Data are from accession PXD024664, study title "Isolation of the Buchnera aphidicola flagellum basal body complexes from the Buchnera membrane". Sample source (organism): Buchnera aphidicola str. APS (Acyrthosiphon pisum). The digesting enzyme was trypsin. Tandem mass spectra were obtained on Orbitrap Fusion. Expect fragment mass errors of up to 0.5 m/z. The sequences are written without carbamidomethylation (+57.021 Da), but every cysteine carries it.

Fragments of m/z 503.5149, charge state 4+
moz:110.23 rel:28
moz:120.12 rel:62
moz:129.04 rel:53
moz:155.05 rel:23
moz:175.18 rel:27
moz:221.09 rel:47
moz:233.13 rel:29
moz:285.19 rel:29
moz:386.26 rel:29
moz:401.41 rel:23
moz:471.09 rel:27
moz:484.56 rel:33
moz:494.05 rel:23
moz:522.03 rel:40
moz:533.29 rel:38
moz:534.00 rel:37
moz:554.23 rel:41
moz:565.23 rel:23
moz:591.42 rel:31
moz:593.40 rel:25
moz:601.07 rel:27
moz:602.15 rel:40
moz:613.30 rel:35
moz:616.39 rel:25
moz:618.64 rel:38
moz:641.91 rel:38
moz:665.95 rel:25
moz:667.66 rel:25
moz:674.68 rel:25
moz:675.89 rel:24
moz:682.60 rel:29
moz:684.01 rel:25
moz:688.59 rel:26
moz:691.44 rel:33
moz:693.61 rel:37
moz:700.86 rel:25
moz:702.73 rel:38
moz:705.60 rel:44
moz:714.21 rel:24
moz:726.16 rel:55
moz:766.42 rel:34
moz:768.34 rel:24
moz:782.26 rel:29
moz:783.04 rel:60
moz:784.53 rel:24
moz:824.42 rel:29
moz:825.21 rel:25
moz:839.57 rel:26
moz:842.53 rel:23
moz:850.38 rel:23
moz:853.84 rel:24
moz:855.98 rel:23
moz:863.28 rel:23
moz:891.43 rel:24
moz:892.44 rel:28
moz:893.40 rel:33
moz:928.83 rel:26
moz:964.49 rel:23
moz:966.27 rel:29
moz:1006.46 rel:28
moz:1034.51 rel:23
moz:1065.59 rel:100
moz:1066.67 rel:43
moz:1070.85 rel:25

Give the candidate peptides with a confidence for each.
AGATFITFHPEATLHIER 0.99

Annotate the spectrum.
| m/z | ion |
|---|---|
| 175.18 | y(1) |
| 554.23 | y(4) |
| 768.34 | y(6) |
| 839.57 | y(7) |
| 1065.59 | y(9) |
| 533.29 | y(9) 2+ |
| 602.15 | y(10) 2+ |
| 726.16 | y(12) 2+ |
| 782.26 | y(13) 2+ |
| 855.98 | y(14) 2+ |
| 129.04 | b(2) |
| 522.03 | y(13) 3+ or b(10) 2+ |
| 613.30 | b(17) 3+ or b(12)-H2O 2+ |
| 110.23 | Imm-H |
| 120.12 | Imm-F |
| 1066.67 | y(9) 13C |

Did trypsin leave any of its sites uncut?
The peptide contains none.